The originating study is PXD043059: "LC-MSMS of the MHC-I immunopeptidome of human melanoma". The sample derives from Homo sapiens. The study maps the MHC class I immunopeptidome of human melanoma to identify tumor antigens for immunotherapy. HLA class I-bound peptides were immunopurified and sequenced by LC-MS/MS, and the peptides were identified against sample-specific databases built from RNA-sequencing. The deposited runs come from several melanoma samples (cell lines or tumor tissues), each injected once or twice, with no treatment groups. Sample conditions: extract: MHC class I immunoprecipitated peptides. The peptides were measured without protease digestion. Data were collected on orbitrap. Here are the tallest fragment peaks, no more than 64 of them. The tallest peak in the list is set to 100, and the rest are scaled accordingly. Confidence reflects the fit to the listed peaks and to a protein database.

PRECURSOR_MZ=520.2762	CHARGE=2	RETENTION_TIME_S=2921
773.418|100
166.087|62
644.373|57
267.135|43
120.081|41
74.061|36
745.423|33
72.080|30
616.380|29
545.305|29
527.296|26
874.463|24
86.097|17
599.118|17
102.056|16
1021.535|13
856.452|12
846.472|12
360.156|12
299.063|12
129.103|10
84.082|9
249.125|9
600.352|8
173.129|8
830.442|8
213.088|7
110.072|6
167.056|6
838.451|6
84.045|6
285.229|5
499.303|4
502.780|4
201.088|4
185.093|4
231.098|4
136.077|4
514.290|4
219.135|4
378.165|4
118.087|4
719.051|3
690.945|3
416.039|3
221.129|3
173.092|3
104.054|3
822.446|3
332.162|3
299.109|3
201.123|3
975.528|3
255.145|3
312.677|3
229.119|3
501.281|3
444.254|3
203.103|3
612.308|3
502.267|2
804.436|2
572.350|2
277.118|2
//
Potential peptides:
1. RVSTTVETF, probability 99%
Precursor error: +3.1 ppm
Matched intensity: 74%
Bond coverage: 5 of 8
Protein's organism: Homo sapiens
Residues the ladder does not order: R1-T4
Ions assigned: 72.080: imm(V); 74.061: imm(T); 84.045: imm(E-18); 102.056: imm(E); 120.081: imm(F); 166.087: y1; 173.129: internal-TV-28; 185.093: internal-TT-18; 201.123: internal-TV; 203.103: internal-TT; 213.088: internal-ET-18; 229.119: internal-VE; 231.098: internal-ET; 249.125: y2-18; 267.135: y2; 378.165: y3-18; 444.254: b4; 527.296: b5-18; 545.305: b5; 616.380: a6; 644.373: b6; 745.423: a7; 773.418: b7; 846.472: a8; 856.452: b8-18; 874.463: b8